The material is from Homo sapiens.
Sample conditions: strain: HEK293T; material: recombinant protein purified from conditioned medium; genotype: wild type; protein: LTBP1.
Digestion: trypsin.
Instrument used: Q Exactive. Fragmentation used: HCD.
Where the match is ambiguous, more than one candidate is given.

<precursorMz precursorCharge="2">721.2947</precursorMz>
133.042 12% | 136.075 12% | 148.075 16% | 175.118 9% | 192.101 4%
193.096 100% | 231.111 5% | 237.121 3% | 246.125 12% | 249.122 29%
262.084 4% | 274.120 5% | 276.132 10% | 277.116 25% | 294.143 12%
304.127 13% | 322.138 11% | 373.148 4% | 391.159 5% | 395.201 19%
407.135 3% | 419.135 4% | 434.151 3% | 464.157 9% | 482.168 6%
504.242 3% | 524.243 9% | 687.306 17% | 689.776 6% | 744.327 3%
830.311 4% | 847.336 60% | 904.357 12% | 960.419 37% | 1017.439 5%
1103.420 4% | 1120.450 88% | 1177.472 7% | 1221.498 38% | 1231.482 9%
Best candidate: [+57.0215]-YTC[+57.0215]IC[+57.0215]YEGYR (fairly high, 85%)
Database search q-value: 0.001
Source protein: Latent-transforming growth factor beta-binding protein 1 (LTBP1, Q14766)
Protein positions: 896-905
Measured neutral mass: 1440.575 Da
Assigned peaks: 175.118 [y1 +R], 395.201 [y3 +GY], 524.243 [y4 +E], 687.306 [y5 +Y], 847.336 [y6 +C[+57.0215]], 960.419 [y7 +I], 1120.450 [y8 +C[+57.0215]], 1221.498 [y9 +T], 322.138 [b2 +[+57.0215]-YT], 482.168 [b3 +C[+57.0215]], 830.311 [y6-NH3], 1103.420 [y8-NH3], 304.127 [b2-H2O], 464.157 [b3-H2O], 193.096 [a1], 294.143 [a2], 246.125 [internal C[+57.0215]I-CO], 262.084 [internal TC[+57.0215]], 274.120 [internal C[+57.0215]I], 434.151 [internal C[+57.0215]IC[+57.0215]], 133.042 [C(cam) immonium], 136.075 [Y immonium]